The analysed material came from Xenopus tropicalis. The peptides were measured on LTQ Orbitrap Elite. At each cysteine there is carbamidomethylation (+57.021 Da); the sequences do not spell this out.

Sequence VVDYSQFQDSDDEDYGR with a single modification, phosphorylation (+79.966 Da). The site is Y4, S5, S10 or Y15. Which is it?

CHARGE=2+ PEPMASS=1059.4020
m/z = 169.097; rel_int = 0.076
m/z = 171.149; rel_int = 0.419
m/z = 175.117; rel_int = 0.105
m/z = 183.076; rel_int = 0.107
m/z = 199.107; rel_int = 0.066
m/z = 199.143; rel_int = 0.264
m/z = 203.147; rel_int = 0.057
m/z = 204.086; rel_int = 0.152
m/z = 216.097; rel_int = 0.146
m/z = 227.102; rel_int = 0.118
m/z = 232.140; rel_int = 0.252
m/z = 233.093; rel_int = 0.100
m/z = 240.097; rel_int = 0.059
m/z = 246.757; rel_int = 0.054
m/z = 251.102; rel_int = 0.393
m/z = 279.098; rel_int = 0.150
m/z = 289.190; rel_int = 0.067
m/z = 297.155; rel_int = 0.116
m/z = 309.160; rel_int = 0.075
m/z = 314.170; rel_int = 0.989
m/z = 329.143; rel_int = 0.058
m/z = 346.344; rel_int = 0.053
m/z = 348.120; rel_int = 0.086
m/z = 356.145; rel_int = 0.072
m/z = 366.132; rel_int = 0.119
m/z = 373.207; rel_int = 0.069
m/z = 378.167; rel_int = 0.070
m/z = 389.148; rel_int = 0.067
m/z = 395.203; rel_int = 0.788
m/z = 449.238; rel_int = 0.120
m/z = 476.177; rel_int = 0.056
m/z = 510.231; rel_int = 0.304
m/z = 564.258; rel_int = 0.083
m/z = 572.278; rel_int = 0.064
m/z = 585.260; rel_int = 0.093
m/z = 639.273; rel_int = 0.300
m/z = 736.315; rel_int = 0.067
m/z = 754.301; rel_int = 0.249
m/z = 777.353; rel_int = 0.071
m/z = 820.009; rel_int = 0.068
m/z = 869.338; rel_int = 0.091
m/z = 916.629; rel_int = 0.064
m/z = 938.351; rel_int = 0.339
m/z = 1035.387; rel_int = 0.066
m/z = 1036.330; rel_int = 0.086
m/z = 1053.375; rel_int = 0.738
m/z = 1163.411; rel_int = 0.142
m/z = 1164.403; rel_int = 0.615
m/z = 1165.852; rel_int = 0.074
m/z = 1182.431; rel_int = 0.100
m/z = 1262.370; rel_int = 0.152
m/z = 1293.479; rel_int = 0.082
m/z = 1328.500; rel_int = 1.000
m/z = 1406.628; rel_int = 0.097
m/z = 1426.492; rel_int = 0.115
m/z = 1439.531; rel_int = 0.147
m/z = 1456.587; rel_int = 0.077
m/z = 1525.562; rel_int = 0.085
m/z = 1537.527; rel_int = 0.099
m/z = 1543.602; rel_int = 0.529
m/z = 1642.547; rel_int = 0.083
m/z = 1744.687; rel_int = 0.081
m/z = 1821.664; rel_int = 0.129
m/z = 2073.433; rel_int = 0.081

Modification at S10 explains b5 at 564.258, y8 at 1036.330 and y11 at 1426.492; modification at S5 does not. When tested against y3 at 395.203, y4 at 510.231 and y5 at 639.273, the placement at S10 holds and the placement at Y15 does not. Placement on S10 fits b5 at 564.258, y8 at 1036.330 and y11 at 1426.492; placement on Y4 does not. VVDYSQFQDS[Phospho]DDEDYGR, modified at S10.

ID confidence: 99%
Matched peaks: 175.117 y1 | 232.140 y2 | 395.203 y3 | 510.231 y4 | 639.273 y5 | 754.301 y6 | 869.338 y7 | 1036.330 y8 | 1426.492 y11 | 199.143 b2 | 314.170 b3 | 564.258 b5 | 938.351 y8-98 | 1053.375 y9-98 | 1262.370 y10-17 | 1328.500 y11-98 | 1456.587 y12-98 | 1537.527 y12-17 | 1543.602 y13-98 | 1821.664 y15-98 | 171.149 a2 | 216.097 int. SQ | 233.093 int. YS-18 | 251.102 int. YS | 279.098 int. DY | 348.120 int. DYS-18 | 366.132 int. DYS | 378.167 int. VDY